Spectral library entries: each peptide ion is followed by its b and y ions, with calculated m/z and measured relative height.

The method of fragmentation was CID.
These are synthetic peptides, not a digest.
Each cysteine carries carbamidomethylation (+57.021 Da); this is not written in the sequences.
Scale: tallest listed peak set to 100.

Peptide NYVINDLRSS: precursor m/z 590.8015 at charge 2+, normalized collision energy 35
193.082: 3 y2+
278.114: 28 b2+
289.151: 2 y5++
346.172: 1 y6++
349.183: 16 y3+
377.182: 68 b3+
402.714: 7 y7++
452.248: 4 y8++
462.267: 13 y4+
490.266: 24 b4+
494.764: 24 b8++
533.780: 17 y9++
538.280: 26 b9++
577.294: 11 y5+
604.309: 2 b5+
691.337: 50 y6+
719.336: 10 b6+
804.421: 100 y7+
832.420: 6 b7+
903.489: 75 y8+
988.521: 18 b8+

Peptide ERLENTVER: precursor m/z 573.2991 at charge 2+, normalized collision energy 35
175.119: 10 y1+
252.642: 1 y4++
286.151: 6 b2+
304.162: 3 y2+
399.235: 3 b3+
403.230: 4 y3+
486.243: 1 b8++
504.278: 6 y4+
508.778: 100 y8++
528.278: 11 b4+
618.321: 23 y5+
642.321: 3 b5+
743.368: 6 b6+
747.363: 10 y6+
842.437: 14 b7+
860.447: 25 y7+
971.479: 30 b8+

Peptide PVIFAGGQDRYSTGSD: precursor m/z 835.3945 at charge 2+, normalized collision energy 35
278.098: 2 y3+
310.213: 16 b3+
379.146: 7 y4+
457.281: 14 b4+
466.178: 8 y5+
528.318: 22 b5+
571.739: 1 y11++
585.340: 11 b6+
602.809: 7 b11++
607.258: 3 y12++
629.241: 13 y6+
642.361: 5 b7+
646.325: 7 b12++
680.792: 6 y13++
696.849: 14 b13++
725.360: 13 b14++
737.334: 23 y14++
768.876: 38 b15++
770.420: 13 b8+
785.342: 20 y7+
786.868: 4 y15++
885.446: 15 b9+
900.369: 22 y8+
1028.428: 9 y9+
1041.548: 22 b10+
1085.449: 29 y10+
1142.471: 100 y11+
1204.611: 36 b11+
1213.508: 49 y12+
1291.643: 35 b12+
1360.576: 51 y13+
1392.691: 6 b13+
1449.712: 2 b14+
1473.661: 21 y14+

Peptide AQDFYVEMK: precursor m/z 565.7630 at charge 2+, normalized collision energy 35
200.103: 18 b2+
278.153: 7 y2+
315.130: 10 b3+
407.196: 10 y3+
462.198: 6 b4+
466.215: 2 y7++
506.264: 8 y4+
530.244: 8 y8++
625.262: 3 b5+
669.328: 17 y5+
724.330: 6 b6+
816.396: 22 y6+
853.373: 6 b7+
931.423: 100 y7+
984.413: 4 b8+

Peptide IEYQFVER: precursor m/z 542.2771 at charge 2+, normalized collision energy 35
175.119: 3 y1+
243.134: 38 b2+
304.162: 8 y2+
403.230: 12 y3+
406.197: 7 b3+
421.214: 17 y6++
485.735: 6 y7++
534.256: 19 b4+
550.298: 21 y4+
678.357: 18 y5+
681.324: 4 b5+
780.393: 5 b6+
841.420: 100 y6+
909.435: 3 b7+
970.463: 7 y7+

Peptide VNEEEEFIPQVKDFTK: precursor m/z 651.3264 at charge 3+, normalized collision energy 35
214.119: 5 b2+
343.161: 3 b3+
395.229: 2 y3+
472.204: 2 b4+
481.769: 24 y8++
538.311: 12 y9++
601.246: 2 b5+
611.845: 21 y10++
676.366: 21 y11++
730.289: 2 b6+
740.888: 44 y12++
805.409: 39 y13++
869.930: 100 y14++
877.357: 2 b7+
926.952: 38 y15++
962.531: 6 y8+
990.441: 3 b8+

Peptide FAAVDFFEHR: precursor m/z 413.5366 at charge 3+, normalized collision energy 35
219.113: 14 b2+
290.150: 2 b3+
294.648: 2 y4++
312.178: 3 y2+
368.182: 14 y5++
389.218: 1 b4+
425.696: 8 y6++
441.220: 3 y3+
475.230: 15 y7++
504.245: 3 b5+
510.749: 100 y8++
546.267: 24 y9++
588.289: 2 y4+
651.314: 2 b6+
850.384: 1 y6+

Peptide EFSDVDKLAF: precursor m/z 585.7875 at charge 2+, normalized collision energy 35
166.086: 16 y1+
237.123: 26 y2+
277.118: 12 b2+
350.207: 7 y3+
364.150: 12 b3+
404.216: 3 y7++
411.187: 3 b7++
447.732: 17 y8++
467.729: 9 b8++
478.302: 13 y4+
479.177: 9 b4+
503.248: 100 b9++
521.266: 16 y9++
593.329: 30 y5+
692.398: 20 y6+
693.273: 10 b6+
807.425: 28 y7+
821.368: 6 b7+
894.457: 29 y8+
934.452: 23 b8+
1005.489: 90 b9+

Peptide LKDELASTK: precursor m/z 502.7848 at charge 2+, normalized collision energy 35
242.186: 11 b2+
243.632: 1 b4++
248.160: 1 y2+
335.193: 6 y3+
357.213: 5 b3+
406.230: 6 y4+
446.243: 32 y8++
486.256: 3 b4+
519.314: 7 y5+
599.340: 3 b5+
648.356: 11 y6+
670.377: 4 b6+
757.409: 2 b7+
763.383: 100 y7+
858.457: 3 b8+
891.478: 3 y8+